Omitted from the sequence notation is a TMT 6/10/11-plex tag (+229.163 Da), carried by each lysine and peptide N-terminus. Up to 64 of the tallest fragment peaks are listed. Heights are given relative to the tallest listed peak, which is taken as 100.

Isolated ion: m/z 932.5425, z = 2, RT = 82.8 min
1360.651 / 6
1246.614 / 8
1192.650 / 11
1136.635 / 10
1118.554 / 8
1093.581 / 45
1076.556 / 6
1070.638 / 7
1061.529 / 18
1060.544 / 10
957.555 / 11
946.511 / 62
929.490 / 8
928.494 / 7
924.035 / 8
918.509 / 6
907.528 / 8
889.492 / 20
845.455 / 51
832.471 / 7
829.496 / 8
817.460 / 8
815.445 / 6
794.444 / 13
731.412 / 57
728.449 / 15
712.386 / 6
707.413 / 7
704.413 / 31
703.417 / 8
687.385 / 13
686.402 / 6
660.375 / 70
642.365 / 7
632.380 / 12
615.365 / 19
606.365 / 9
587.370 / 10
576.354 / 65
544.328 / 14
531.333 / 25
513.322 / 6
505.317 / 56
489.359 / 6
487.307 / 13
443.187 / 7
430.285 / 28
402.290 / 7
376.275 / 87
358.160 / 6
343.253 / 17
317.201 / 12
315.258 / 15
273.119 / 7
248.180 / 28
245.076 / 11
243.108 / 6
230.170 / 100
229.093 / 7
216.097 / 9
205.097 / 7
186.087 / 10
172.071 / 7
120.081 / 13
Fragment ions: 230.17 -> cleaved tag | 376.28 -> y1 | 505.32 -> y2 | 430.29 -> b2 | 615.37 -> b4 | 343.25 -> b1 | 315.26 -> a1 | 728.45 -> b5 | 544.33 -> b3 | 794.44 -> y5 | 487.31 -> y2-H2O | 957.56 -> b7 | 1136.64 -> y8 | 587.37 -> a4 | 606.37 -> y3 | 829.50 -> b6 | 907.53 -> y6 | 924.04 -> p-NH3²⁺ | 273.12 -> int. SNA | 707.41 -> y4 | 402.29 -> a2 | 1070.64 -> b8
Best hit: ISNALTQLSTTEK (0.99)
Intensity explained: 39%
Backbone bonds with an ion: 12 of 12
From protein: Sorting nexin 6, isoform B (Snx6, M9NDI3)
Position in protein: 291-303
Species: Drosophila melanogaster
Neutral mass: 1863.070 Da
Order not fixed by the main ion series: none

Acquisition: Sample species: Drosophila melanogaster. The sample: run type: fraction series; strain: w1118; material: thorax (skeletal muscle), male; mixed conditions: age 1 week and 8 weeks; fraction: 3. The peptides result from digestion with trypsin. MS/MS on Orbitrap Fusion, fragmentation by HCD.